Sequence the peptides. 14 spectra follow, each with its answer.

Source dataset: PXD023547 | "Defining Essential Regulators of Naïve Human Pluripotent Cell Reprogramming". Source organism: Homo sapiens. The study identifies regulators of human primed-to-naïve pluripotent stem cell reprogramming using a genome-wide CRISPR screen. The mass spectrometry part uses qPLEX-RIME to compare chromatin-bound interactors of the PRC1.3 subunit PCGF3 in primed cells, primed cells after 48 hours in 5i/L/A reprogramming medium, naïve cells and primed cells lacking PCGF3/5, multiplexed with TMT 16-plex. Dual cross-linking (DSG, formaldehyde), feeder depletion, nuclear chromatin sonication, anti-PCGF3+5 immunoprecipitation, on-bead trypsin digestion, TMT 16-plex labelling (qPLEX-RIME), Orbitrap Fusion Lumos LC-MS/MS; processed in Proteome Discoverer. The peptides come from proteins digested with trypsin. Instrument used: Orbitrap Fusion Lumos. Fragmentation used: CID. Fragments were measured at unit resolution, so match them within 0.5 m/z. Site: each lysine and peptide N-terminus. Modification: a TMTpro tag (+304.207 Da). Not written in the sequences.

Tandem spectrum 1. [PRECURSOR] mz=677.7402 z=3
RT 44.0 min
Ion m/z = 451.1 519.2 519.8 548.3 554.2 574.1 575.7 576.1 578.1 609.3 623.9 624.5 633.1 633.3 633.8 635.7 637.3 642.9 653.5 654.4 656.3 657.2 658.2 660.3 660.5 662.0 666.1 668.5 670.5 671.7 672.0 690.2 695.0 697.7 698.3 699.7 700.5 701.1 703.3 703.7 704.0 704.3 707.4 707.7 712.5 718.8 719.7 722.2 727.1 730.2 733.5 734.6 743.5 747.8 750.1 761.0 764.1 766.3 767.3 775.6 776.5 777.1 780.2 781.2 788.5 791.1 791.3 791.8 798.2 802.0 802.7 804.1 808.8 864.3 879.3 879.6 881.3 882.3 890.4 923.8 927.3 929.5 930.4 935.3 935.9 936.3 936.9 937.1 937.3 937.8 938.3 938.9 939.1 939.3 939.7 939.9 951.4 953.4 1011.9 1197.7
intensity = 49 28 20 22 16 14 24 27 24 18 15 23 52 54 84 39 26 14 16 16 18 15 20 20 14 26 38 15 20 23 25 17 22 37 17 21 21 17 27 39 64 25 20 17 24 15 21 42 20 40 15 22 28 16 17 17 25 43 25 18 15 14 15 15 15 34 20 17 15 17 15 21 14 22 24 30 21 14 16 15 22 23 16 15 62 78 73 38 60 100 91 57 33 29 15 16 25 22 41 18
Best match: TKAQLDEWK (90%)
Precursor mass error: +0.3 ppm | Organism: Homo sapiens | Neutral mass: 2030.199 Da
Fragment assignments:
b(6)++	633.8
y(1)	451.1
y(3)	766.3
b(8)++	791.1
b(5)++	576.1
y(2)	637.3
precursor-H2O+++	672.0
y(3) iso1	767.3

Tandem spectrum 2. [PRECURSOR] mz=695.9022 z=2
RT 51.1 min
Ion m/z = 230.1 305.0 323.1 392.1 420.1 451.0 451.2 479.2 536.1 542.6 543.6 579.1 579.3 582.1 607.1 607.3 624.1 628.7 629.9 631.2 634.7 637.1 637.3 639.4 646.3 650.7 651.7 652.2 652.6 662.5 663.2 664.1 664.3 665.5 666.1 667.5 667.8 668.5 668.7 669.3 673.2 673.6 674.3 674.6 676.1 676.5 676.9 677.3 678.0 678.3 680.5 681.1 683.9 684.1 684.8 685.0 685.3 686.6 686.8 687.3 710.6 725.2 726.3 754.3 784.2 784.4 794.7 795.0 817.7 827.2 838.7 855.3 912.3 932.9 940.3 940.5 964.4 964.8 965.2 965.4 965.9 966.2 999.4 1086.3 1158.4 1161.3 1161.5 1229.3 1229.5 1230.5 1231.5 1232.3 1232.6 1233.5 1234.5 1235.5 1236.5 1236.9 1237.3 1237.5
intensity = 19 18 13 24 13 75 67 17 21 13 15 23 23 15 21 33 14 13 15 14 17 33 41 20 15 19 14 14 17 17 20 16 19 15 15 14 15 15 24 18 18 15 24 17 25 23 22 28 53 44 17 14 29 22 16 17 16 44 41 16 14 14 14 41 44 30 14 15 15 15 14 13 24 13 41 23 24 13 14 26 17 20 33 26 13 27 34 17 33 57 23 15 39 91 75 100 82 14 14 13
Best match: SSGAFWK (90%)
Precursor mass error: -0.2 ppm | Organism: Homo sapiens | Neutral mass: 1389.790 Da
Fragment assignments:
y(1) or a(2)	451.0
y(3)	784.2
precursor-H2O++	686.6
y(2)	637.3
b(6)	940.3
b(5)	754.3
b(4)	607.3
y(6)	999.4
b(1)	392.1
y(5)	912.3
b(3)	536.1
b(2)	479.2
y(4)	855.3

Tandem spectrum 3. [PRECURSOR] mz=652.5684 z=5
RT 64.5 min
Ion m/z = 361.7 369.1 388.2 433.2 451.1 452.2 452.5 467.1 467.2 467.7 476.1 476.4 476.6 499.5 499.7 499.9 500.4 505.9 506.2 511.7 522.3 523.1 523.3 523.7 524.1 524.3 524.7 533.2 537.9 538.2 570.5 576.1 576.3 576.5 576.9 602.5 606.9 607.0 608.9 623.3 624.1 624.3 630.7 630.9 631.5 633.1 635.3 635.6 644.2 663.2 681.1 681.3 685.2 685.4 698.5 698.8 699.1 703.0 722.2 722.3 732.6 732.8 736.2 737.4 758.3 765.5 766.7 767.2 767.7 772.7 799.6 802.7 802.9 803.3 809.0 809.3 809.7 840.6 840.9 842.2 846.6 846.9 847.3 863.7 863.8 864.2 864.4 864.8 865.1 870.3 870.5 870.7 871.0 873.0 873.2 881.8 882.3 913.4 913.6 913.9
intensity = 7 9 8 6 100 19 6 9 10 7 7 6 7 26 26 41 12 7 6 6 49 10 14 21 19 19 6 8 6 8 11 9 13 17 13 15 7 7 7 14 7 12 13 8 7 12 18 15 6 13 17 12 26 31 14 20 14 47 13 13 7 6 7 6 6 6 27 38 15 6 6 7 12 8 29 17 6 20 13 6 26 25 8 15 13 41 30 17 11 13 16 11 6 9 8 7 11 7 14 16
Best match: NGFIQSLKDDPSQSANLLAEAK (90%)
Precursor mass error: -0.7 ppm | Organism: Staphylococcus aureus | Neutral mass: 3257.806 Da
Fragment assignments:
y(1)	451.1
y(2)	522.3
y(12)++	767.2
b(5)	864.4
y(1) iso1	452.2
b(3)	623.3
y(4)	722.3
y(2) iso1	523.1
b(4)	736.2
y(14)++	881.8

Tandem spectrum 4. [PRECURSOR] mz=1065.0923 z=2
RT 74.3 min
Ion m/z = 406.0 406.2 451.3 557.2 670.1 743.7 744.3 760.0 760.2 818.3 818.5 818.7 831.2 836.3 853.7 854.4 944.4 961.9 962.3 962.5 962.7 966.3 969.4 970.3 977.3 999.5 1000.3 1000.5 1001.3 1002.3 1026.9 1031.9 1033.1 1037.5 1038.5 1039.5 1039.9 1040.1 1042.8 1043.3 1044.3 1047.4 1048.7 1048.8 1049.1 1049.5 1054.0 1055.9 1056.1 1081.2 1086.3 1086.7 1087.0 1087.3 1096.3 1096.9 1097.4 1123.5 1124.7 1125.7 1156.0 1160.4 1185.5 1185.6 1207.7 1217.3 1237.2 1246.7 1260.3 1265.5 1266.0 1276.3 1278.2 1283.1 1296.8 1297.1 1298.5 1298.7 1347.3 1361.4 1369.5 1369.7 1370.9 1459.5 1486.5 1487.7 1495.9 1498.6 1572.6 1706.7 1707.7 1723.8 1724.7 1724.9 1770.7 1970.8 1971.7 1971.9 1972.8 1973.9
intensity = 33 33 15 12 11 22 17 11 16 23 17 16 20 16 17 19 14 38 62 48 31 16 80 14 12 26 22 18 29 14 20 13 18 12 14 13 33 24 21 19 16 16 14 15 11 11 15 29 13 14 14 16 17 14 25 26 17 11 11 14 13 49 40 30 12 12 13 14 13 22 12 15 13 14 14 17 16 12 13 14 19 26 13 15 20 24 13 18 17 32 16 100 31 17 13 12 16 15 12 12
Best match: TPQEAITDGLEIVVSPR (99%)
Precursor mass error: +0.0 ppm | Organism: Homo sapiens | Neutral mass: 2128.170 Da
Fragment assignments:
y(16)	1723.8
y(9)	969.4
b(8)	1160.4
y(11)	1185.5
b(1)	406.0
y(16) iso1	1724.7
precursor-H2O++	1055.9
y(13)	1369.7
b(5)	831.2
y(14)	1498.6
b(12)	1572.6
b(4)	760.2
y(12)	1298.5
b(11)	1459.5
b(6)	944.4
y(9) iso1	970.3
b(14)	1770.7
y(5)	557.2
y(6)	670.1

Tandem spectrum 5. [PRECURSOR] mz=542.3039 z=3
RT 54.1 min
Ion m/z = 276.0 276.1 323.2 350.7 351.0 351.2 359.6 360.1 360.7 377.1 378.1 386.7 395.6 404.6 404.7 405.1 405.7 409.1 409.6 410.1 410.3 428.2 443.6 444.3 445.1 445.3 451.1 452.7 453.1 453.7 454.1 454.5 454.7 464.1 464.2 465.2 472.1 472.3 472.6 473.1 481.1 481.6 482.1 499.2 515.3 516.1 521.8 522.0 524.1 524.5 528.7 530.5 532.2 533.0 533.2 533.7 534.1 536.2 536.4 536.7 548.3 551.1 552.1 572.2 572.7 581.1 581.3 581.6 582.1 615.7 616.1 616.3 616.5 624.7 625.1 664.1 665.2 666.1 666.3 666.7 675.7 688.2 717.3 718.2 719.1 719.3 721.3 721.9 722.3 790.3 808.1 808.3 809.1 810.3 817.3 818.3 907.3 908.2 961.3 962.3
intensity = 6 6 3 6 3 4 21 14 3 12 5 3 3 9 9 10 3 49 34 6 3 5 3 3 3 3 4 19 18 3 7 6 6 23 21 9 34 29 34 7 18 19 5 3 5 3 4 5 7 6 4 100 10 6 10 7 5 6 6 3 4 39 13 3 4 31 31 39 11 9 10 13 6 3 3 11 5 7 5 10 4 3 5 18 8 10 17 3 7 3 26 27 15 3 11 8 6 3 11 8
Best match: NLWVSGLSSTTR (99%)
Precursor mass error: -0.4 ppm | Organism: Homo sapiens | Neutral mass: 1623.890 Da
Fragment assignments:
b(4)++	409.1
b(8)++	581.6
y(5)	551.1
b(6)-H2O++	472.1
y(8)	808.3
y(4)	464.1
b(6)++	481.6
b(3)	718.2
y(7)	721.3
y(8) iso1	809.1
y(5) iso1	552.1
y(3)	377.1
b(6)	961.3
y(6)	664.1
b(4)	817.3
y(8)++	405.1
b(2)	532.2
b(9)-H2O++	615.7
b(6) iso1	962.3
b(3) iso1	719.1
y(9)	907.3
y(6) iso1	665.2
y(9) iso1	908.2

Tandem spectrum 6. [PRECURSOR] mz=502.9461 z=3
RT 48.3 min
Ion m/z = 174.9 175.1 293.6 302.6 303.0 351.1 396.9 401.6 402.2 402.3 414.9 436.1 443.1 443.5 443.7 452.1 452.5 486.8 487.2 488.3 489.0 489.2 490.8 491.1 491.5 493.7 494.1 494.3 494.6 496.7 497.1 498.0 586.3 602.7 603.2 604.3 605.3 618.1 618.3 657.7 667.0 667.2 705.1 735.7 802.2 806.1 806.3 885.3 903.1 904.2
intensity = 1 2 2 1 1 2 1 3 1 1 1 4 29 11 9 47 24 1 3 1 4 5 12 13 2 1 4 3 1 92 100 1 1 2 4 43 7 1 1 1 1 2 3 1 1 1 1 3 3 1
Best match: LSVPTSEWQR (99%)
Precursor mass error: +0.1 ppm | Neutral mass: 1505.816 Da
Fragment assignments:
precursor-H2O+++	497.1
y(7)++	452.1
b(3)	604.3
y(7)-H2O++	443.1
b(3) iso1	605.3
y(3)	489.2
b(6)-H2O++	436.1
b(2)-H2O	487.2
b(5)++	401.6
y(5)	705.1
y(7)	903.1
y(7)-H2O	885.3
b(2)-H2O iso1	488.3
y(7) iso1	904.2

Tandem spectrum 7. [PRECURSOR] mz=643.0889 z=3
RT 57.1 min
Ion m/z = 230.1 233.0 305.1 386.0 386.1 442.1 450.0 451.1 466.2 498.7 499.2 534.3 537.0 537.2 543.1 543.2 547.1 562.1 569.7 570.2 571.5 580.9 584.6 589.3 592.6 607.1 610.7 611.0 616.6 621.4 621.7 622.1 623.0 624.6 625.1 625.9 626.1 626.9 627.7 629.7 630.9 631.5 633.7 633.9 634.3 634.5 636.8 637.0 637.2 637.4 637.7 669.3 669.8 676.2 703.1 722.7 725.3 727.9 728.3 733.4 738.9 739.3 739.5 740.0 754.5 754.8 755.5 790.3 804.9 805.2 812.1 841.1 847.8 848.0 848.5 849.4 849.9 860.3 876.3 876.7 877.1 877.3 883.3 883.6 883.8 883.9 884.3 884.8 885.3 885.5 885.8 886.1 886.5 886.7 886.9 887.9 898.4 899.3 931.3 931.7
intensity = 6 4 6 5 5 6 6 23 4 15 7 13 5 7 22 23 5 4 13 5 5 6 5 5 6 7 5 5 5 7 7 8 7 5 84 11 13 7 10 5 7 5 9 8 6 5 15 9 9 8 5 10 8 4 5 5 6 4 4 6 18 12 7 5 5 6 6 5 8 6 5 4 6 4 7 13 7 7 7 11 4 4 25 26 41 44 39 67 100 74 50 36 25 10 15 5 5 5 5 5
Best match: NGLSLAALKK (90%)
Precursor mass error: +0.1 ppm | Organism: Homo sapiens | Neutral mass: 1926.245 Da
Fragment assignments:
y(2)	883.9
y(1)	451.1
b(9)++	738.9
y(4)++	534.3
precursor-H2O+++	637.2
b(3)	589.3
b(7)	931.7

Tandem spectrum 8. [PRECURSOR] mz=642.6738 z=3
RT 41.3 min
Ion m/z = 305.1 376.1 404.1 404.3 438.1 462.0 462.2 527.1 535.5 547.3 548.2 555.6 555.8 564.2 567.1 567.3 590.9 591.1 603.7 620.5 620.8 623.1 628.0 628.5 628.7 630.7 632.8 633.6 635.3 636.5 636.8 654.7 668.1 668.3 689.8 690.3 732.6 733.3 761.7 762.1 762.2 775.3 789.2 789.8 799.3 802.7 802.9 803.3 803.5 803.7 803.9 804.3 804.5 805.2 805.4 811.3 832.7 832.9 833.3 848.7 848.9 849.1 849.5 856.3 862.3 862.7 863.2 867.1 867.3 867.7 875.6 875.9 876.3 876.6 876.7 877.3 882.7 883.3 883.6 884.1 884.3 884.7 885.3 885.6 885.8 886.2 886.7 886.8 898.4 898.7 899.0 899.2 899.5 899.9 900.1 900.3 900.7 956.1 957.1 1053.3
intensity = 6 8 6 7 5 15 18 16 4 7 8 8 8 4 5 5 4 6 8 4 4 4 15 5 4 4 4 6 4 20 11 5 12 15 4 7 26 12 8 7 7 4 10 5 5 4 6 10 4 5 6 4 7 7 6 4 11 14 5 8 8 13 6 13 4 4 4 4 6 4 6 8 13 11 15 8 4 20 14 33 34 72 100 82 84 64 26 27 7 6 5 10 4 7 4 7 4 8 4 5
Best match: VYTMGPPREELSSR (90%)
Precursor mass error: -0.3 ppm | Neutral mass: 1925.000 Da
Fragment assignments:
y(4)	462.2
b(13)++	876.7
b(12)++	832.9
b(5)	856.3
b(3) or b(9)++	668.1
b(10)++	733.3
precursor-H2O+++	636.8
b(11)++	789.2
y(13)++	761.7
a(1)	376.1
b(1)	404.3
y(5)	591.1
b(4)	799.3
b(2)	567.3

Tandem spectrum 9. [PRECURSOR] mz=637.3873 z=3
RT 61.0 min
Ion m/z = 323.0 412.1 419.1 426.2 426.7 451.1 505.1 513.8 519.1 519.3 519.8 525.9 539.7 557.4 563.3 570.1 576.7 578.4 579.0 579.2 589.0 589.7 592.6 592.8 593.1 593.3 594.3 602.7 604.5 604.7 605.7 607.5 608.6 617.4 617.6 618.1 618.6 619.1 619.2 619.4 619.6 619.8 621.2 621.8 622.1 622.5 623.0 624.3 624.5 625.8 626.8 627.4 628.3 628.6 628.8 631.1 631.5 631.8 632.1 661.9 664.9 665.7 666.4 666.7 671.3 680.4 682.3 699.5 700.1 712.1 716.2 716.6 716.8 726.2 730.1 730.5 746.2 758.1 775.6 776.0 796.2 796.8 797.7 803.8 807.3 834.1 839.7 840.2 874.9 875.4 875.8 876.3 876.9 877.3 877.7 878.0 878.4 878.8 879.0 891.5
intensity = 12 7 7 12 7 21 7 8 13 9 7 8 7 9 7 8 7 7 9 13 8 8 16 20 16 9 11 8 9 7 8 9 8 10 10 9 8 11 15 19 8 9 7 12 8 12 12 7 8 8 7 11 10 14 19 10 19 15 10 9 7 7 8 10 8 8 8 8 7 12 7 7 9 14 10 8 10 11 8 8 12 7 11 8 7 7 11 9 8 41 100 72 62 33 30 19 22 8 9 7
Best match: NKWFFQK (90%)
Precursor mass error: +0.3 ppm | Organism: Homo sapiens | Neutral mass: 1909.140 Da
Fragment assignments:
y(1)	451.1
b(4)++	592.8
precursor-H2O+++	631.5
y(3)	726.2
y(2)	579.2
b(3)++	519.3
b(6)++	730.5
b(5)++	666.4
b(1)	419.1

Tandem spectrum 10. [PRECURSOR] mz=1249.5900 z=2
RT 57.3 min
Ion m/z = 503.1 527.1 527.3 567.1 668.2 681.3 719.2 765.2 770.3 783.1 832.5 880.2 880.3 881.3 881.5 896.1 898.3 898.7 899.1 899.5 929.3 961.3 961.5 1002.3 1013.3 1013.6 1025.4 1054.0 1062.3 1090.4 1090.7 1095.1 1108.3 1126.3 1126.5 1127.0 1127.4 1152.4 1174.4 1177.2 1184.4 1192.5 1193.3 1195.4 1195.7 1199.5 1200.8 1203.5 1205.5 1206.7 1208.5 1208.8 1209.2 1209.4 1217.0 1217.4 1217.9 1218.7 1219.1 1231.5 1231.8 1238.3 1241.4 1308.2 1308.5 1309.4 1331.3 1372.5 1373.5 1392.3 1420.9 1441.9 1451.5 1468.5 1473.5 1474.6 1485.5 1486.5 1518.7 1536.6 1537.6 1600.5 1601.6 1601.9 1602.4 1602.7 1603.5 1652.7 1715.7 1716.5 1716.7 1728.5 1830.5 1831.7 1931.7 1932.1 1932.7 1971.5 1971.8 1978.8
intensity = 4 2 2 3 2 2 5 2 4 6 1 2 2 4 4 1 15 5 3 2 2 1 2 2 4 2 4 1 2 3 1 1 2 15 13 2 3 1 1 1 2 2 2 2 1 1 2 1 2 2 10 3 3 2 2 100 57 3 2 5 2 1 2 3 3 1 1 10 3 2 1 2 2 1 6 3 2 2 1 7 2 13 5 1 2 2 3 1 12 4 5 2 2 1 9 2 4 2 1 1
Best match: M[+15.9949]DTDLETMDLDQGGEALAPR (99%)
Precursor mass error: +0.7 ppm | Organism: Homo sapiens | Neutral mass: 2497.165 Da
Fragment assignments:
y(9)	898.3
b(7) or y(11)	1126.3
b(11)	1600.5
y(16)	1715.7
b(9) or y(13)	1372.5
y(18)	1931.7
b(4)	783.1
y(14)	1473.5
b(11) iso1	1601.6
y(10)	1013.3
y(9)-NH3	881.3
y(8)	770.3
y(16) iso1	1716.5
b(6)	1025.4
y(14) iso1	1474.6
b(2)	567.1
y(5)	527.3
y(9)-H2O	880.3
b(10)	1485.5
b(3)	668.2
b(12)	1728.5
b(10) iso1	1486.5

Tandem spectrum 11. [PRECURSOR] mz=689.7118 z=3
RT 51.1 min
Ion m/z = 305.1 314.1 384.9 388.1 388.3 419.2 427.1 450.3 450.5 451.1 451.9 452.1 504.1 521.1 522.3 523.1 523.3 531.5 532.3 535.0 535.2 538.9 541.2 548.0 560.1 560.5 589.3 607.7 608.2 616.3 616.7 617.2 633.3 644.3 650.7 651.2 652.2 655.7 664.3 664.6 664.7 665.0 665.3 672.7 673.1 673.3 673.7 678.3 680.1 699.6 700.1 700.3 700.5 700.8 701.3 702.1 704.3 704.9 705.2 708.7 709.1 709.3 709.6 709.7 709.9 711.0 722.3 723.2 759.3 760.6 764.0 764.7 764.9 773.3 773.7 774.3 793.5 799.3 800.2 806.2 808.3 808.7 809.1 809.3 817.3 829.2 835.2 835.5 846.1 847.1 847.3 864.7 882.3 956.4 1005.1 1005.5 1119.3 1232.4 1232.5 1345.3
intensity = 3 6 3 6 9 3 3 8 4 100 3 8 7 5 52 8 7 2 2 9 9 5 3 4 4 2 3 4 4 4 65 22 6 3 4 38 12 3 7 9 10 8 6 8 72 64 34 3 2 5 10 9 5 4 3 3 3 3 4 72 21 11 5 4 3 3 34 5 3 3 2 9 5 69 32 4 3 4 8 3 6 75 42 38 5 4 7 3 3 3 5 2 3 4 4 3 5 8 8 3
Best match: DDPSQSANLLAEAK (99%)
Precursor mass error: -0.3 ppm | Organism: Staphylococcus aureus | Neutral mass: 2066.114 Da
Fragment assignments:
y(1)	451.1
b(13)++	808.7
b(11)++	708.7
b(10)++	673.1
b(12)++	773.3
b(9)++	616.7
y(2)	522.3
y(3)	651.2
y(4)	722.3
y(3) iso1	652.2
b(10)-H2O++ or b(10)-NH3++	664.7
b(11)-H2O++	700.1
b(12)-H2O++ or b(12)-NH3++	764.7
b(2)	535.2
b(9)	1232.4
y(3)-H2O	633.3
y(4) iso1	723.2
b(8)	1119.3
b(5)	847.3
y(5)	835.5
y(4)-H2O	704.3
b(7)	1005.5

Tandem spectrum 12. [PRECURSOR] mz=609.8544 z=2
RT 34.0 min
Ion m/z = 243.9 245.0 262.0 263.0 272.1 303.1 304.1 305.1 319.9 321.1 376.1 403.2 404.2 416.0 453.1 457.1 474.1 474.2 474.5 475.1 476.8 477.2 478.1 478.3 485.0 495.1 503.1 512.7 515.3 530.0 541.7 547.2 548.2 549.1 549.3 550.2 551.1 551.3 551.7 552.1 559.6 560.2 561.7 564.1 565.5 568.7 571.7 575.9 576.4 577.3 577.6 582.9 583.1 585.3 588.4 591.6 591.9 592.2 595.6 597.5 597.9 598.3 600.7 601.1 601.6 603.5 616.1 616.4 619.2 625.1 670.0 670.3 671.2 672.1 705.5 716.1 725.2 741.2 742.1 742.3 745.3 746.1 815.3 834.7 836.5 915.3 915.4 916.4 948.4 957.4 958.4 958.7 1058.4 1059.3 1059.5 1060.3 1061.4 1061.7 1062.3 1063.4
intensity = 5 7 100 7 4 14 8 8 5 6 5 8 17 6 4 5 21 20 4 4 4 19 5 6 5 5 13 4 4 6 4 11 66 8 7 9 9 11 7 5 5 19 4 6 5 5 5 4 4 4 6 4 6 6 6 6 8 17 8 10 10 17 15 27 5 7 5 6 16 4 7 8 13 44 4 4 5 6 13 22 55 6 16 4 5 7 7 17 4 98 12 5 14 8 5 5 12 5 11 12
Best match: VVLEPDSR (90%)
Precursor mass error: +0.2 ppm | Organism: Homo sapiens | Neutral mass: 1217.694 Da
Fragment assignments:
y(2)	262.0
b(6)	957.4
b(4)	745.3
y(4)	474.1
b(1)	404.2
b(3)-H2O	598.3
y(7)	815.3
precursor-H2O++	600.7
b(2)	503.1
b(6) iso1	958.4
y(2)-NH3	245.0
b(4) iso1	746.1
b(3)	616.4
a(1)	376.1
y(6)	716.1

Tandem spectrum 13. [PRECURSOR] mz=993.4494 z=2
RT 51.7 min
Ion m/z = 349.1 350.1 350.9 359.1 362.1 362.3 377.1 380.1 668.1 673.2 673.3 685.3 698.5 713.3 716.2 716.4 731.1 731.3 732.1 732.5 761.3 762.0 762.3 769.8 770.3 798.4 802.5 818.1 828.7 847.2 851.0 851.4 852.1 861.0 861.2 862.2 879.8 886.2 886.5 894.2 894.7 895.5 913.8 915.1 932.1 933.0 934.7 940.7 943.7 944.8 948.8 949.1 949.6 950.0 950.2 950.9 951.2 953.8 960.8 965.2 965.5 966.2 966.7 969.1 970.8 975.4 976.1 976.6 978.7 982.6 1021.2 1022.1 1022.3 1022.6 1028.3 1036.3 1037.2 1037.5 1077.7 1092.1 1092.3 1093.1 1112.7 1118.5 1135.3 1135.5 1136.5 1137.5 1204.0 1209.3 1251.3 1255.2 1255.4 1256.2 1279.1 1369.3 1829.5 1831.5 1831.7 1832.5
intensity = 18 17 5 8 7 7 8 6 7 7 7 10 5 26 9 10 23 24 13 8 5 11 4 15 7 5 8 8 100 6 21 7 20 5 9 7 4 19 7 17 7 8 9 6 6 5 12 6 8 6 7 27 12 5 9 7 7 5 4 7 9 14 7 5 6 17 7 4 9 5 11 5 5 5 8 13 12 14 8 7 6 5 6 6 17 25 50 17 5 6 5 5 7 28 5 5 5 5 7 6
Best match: NQAIYAAVDDDDDDAA (90%)
Precursor mass error: +1.0 ppm | Organism: Homo sapiens | Neutral mass: 1984.884 Da
Fragment assignments:
b(4)-H2O	713.3
b(8)	1135.5
b(4)	731.3
y(8)	851.0
b(5)	894.2
b(4) iso1	732.1
b(7)	1036.3
y(10)	1021.2
b(6)	965.5
y(12)	1255.4
y(11)	1092.1
b(8)-NH3	1118.5
y(9)-H2O	932.1
y(10) iso1	1022.1
y(9)-H2O iso1	933.0

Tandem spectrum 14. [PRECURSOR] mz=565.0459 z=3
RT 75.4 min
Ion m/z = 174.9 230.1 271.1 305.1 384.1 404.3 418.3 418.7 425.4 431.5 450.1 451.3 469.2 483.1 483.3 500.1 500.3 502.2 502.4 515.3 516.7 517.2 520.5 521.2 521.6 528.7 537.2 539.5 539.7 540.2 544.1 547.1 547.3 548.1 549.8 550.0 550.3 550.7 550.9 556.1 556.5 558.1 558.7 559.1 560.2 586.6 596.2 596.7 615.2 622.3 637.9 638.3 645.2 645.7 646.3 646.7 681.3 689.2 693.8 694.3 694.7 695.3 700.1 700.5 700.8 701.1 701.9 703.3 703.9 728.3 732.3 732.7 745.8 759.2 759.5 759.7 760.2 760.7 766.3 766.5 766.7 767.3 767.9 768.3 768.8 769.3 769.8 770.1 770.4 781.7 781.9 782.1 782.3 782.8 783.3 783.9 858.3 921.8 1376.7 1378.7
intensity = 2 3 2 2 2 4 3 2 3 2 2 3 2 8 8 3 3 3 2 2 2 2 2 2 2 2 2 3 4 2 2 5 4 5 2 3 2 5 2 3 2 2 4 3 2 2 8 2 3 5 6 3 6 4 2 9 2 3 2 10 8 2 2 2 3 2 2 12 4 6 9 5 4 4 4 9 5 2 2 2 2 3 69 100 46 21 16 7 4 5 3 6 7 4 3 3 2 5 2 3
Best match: VKELLTLIR (90%)
Precursor mass error: -0.0 ppm | Organism: Homo sapiens | Neutral mass: 1692.116 Da
Fragment assignments:
b(7)++	703.3
b(7)-H2O++	694.3
b(6)++	646.7
b(8)++	759.7
b(3)++	483.1
b(1)	404.3
y(4)	502.2
y(2)-NH3	271.1